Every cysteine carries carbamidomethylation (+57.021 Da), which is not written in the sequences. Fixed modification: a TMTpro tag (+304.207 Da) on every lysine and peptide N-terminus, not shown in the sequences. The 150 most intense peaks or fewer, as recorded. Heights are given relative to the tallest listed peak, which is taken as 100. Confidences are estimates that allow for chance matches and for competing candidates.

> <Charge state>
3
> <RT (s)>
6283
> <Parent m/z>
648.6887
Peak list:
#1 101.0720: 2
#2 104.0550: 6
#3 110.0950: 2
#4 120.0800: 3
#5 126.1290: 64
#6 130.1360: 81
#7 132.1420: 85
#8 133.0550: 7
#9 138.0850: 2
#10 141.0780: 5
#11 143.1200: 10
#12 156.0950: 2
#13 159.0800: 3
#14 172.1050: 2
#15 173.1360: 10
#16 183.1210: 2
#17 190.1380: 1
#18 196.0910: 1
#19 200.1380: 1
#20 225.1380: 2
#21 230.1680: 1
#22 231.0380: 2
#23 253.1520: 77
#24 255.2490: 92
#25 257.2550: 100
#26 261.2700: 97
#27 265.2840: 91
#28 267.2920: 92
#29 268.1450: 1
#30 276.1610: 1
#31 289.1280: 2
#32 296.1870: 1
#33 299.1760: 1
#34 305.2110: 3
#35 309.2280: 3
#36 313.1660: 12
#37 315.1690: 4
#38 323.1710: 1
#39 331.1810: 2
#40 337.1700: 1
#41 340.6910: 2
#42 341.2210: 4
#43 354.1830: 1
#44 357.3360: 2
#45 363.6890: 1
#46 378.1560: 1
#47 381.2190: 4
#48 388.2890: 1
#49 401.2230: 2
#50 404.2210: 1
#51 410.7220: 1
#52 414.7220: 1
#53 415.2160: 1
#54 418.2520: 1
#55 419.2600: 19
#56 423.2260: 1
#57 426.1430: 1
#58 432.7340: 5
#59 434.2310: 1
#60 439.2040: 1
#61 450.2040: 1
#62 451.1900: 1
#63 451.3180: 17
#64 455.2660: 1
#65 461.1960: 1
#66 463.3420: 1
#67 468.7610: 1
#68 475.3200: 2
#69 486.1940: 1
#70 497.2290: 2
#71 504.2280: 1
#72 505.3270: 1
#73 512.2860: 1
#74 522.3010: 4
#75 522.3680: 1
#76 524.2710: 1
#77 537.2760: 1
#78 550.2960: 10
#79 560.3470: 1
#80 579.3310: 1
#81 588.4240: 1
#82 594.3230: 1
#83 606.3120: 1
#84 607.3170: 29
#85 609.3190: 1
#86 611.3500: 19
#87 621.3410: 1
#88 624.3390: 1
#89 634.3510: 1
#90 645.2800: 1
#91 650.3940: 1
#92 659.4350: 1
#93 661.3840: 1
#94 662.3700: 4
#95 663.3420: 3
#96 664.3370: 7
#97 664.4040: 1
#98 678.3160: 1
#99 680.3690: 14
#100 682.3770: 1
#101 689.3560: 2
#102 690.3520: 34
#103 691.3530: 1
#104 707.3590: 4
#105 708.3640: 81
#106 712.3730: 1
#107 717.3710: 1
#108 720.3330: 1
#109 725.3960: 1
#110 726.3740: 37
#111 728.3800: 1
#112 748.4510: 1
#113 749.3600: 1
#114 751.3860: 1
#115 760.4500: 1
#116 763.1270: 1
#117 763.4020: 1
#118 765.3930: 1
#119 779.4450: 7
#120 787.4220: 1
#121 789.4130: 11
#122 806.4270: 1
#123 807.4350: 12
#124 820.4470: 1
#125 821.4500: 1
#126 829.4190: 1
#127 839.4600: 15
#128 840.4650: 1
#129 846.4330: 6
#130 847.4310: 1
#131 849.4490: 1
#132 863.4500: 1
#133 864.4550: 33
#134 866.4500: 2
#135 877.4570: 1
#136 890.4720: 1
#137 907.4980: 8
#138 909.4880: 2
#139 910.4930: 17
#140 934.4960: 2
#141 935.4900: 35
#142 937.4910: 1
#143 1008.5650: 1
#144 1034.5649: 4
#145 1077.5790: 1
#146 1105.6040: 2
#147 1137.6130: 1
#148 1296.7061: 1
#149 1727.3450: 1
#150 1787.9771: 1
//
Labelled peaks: 451.3180 y1; 611.3500 y2; 726.3740 y3; 363.6890 y3 2+; 839.4600 y4; 910.4930 y5; 1137.6130 y8; 763.4020 y12 2+; 419.2600 b1; 550.2960 b2; 607.3170 b3; 708.3640 b4; 807.4350 b5; 864.4550 b6; 935.4900 b7; 1034.5649 b8; 1105.6040 b9; 594.3230 y2-NH3; 821.4500 y4-H2O; 690.3520 b4-H2O; 522.3010 a2; 680.3690 a4; 907.4980 a7; 104.0550 imm(M); 305.2110 whole tag; 126.1290 reporter; 130.1360 reporter; 132.1420 reporter; 691.3530 b4-H2O 13C; 840.4650 y4 13C
Assignment: NMGTVGAVALDCK
How sure: confident, 99%
Lower-ranked matches: none in contention
Molecular formula: C70[13C]14H144N18[15N]4O25S2

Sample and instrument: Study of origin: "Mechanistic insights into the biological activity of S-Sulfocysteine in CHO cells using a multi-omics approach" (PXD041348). The material is from Cricetulus griseus. Sample details: run type: fraction series; strain: CHO-K1 GS; material: cells; extract: tryptic peptides, high pH reversed-phase fraction; fraction: fraction 3. Proteolysis: trypsin. MS/MS acquired on timsTOF Pro.